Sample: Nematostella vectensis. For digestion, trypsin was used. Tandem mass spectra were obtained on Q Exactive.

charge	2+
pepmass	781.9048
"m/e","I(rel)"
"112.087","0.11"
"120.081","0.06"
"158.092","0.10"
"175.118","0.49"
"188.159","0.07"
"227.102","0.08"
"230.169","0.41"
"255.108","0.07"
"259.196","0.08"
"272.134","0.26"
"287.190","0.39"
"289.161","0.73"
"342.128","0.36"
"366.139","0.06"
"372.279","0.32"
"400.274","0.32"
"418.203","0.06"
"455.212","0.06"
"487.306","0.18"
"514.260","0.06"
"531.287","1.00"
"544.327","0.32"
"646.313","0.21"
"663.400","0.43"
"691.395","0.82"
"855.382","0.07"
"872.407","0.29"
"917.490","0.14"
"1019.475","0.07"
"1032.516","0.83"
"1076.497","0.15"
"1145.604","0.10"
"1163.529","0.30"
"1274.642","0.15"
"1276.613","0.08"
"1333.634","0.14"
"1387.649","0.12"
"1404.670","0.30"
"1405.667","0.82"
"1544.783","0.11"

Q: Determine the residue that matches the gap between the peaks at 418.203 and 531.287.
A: The two peaks differ by 113.084; this matches leucine or isoleucine (L/I), residue mass 113.084.

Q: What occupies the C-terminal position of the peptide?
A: R = arginine.

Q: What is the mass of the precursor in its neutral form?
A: The neutral mass is 1561.795 Da, from (m/z − 1.00728) × 2.

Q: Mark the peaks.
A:
175.118	y1 +R
289.161	y2 +N
418.203	y3 +E
531.287	y4 +I
646.313	y5 +D
872.407	y7 +PE
1019.475	y8 +F
1076.497	y9 +G
1163.529	y10 +S
1276.613	y11 +I
287.190	b1 +(tmt)-G
400.274	b2 +I
487.306	b3 +S
544.327	b4 +G
691.395	b5 +F
917.490	b7 +PE
1032.516	b8 +D
1145.604	b9 +I
1274.642	b10 +E
158.092	y1-NH3
272.134	y2-NH3
514.260	y4-NH3
855.382	y7-NH3
259.196	a1
372.279	a2
663.400	a5
227.102	internal PE
342.128	internal PED
455.212	internal PEDI
112.087	R-NH3 immonium
120.081	F immonium
230.169	tag ion

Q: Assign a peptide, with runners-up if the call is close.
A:
1. (tmt)-GISGFPEDIENR, 0.99

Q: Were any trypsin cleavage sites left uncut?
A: No, none.

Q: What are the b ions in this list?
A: b1, b2, b3, b4, b5, b7, b8, b9 and b10.

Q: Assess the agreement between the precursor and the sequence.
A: Error +0.7 ppm vs. calculated m/z 781.9042.

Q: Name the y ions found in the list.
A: y1, y2, y3, y4, y5, y7, y8, y9, y10 and y11.